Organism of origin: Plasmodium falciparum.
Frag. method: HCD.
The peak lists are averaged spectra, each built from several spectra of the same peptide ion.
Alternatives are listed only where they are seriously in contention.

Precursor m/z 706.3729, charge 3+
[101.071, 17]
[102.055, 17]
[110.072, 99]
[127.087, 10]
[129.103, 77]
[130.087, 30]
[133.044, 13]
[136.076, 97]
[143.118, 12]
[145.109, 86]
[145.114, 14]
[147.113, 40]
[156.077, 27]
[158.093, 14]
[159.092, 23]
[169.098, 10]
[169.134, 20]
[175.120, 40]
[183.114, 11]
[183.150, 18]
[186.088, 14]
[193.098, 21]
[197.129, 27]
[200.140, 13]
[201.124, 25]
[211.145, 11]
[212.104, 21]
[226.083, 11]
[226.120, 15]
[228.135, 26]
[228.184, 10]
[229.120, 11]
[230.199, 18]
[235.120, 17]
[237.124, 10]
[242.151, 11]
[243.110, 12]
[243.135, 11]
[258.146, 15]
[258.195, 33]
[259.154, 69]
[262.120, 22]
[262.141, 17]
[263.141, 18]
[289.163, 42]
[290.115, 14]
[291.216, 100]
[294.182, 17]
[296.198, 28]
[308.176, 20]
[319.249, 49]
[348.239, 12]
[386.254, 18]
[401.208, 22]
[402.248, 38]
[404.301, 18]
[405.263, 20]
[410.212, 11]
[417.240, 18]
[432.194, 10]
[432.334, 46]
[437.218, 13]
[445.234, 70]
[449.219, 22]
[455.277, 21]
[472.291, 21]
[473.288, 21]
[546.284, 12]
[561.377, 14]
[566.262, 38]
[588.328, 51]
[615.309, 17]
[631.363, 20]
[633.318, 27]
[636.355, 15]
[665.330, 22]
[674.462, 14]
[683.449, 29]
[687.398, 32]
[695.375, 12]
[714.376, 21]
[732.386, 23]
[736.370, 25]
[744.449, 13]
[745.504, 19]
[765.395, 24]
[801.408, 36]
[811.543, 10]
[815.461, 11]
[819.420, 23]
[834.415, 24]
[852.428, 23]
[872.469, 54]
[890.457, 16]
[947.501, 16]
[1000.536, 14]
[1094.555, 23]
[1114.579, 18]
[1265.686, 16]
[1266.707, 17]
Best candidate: [+144.1021]-IQC[+57.0215]SVSALNQGQVWIGGR, probability 0.99
Chemical formula: C88[13C]3H149N28[15N]O27S
Bond coverage: 15 of 17
Order taken from the database: Q10-G11
Peak labels: 175.120 (y1); 289.163 (y3); 402.248 (y4); 588.328 (y5); 687.398 (y6); 815.461 (y7); 1000.536 (y9); 1114.579 (y10); 258.195 (b1); 386.254 (b2); 546.284 (b3); 633.318 (b4); 732.386 (b5); 819.420 (b6); 890.457 (b7); 158.093 (y1-NH3); 615.309 (b4-H2O); 714.376 (b5-H2O); 801.408 (b6-H2O); 230.199 (a1); 228.135 (IGG internal); 258.146 (VSA internal); 101.071 (imm(Q)); 133.044 (imm(C(cam))); 159.092 (imm(W)); 145.109 (cleaved tag)